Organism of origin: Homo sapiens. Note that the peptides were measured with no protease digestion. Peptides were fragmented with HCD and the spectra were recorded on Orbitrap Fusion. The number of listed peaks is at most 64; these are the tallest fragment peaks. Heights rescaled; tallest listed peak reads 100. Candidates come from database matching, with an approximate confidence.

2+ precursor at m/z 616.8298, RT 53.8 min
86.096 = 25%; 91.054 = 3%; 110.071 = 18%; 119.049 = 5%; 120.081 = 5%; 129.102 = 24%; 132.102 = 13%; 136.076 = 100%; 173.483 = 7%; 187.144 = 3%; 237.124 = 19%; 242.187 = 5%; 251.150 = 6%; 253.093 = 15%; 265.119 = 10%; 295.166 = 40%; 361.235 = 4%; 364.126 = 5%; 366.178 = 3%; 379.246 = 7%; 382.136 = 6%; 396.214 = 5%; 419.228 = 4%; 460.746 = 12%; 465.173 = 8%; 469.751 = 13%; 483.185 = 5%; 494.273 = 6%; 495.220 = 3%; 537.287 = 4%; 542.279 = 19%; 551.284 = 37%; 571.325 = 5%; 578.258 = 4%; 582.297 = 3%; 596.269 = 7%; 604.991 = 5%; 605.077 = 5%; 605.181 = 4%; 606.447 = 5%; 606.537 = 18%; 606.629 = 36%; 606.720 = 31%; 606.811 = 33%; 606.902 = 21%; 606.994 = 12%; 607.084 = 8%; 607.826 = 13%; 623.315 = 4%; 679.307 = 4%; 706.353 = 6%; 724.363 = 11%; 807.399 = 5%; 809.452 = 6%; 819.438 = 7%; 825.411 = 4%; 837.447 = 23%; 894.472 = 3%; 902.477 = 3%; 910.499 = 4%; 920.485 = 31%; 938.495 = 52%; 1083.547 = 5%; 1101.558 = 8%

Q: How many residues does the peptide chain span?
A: 10 residues.

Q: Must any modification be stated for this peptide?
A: No reportable modification.

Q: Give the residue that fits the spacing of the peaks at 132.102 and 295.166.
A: The gap comes to 163.064. The residue that fits is tyrosine (Y), residue mass 163.063.

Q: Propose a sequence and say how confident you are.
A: KLHDETLTYL, very high

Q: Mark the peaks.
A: 86.096 [immonium L/I]; 110.071 [immonium H]; 132.102 [y1]; 136.076 [immonium Y]; 237.124 [int(TY-CO)]; 242.187 [b2]; 251.150 [int(LH)]; 253.093 [int(HD)]; 265.119 [int(TY)]; 295.166 [y2]; 361.235 [b3-H2O]; 364.126 [int(HDE-H2O)]; 366.178 [int(LHD)]; 379.246 [b3]; 382.136 [int(HDE)]; 396.214 [y3]; 419.228 [b7(2+)]; 460.746 [b8-H2O(2+)]; 469.751 [b8(2+)]; 483.185 [int(HDET)]; 494.273 [b4]; 495.220 [int(LHDE)]; 542.279 [b9-H2O(2+)]; 551.284 [b9(2+)]; 607.826 [precursor-H2O(2+)]; 623.315 [b5]; 706.353 [b6-H2O]; 724.363 [b6]; 809.452 [a7]; 819.438 [b7-H2O]; 837.447 [b7]; 910.499 [a8]; 920.485 [b8-H2O]; 938.495 [b8]; 1083.547 [b9-H2O]; 1101.558 [b9]

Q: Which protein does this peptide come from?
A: Upstream-binding protein 1 (UBP1, Q9NZI7), residues 77 to 86; it is shared, with other genes numbering 1.

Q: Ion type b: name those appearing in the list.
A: b2, b3, b4, b5, b6, b7, b8 and b9.

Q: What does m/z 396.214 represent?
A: Peak at m/z 396.214, assigned y3: the last 3 residues (TYL), charge 1+.